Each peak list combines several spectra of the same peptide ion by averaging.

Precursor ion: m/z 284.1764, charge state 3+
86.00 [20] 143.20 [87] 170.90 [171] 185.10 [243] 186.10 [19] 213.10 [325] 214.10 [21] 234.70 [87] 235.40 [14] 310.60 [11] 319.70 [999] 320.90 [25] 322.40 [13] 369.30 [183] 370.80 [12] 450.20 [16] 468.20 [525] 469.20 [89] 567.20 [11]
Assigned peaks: 468.20 y4 | 234.70 y4 2+ | 319.70 y6 2+ | 369.30 y7 2+ | 213.10 b2 | 185.10 a2 | 469.20 y4 13C
Possible identities:
- LVAVPHSK [0.99]
Formula: C39H67N11O10; Theoretical neutral mass: 849.5072 Da; Share of listed intensity explained: 85%; Cleavages seen: 3 of 7; Protein: Inorganic pyrophosphatase (ppa, P0A7A9); Protein positions: 106-113

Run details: Sample source (organism): Escherichia coli. Fragmentation by CID. Fragment masses are of low resolution, good to about 0.5 m/z.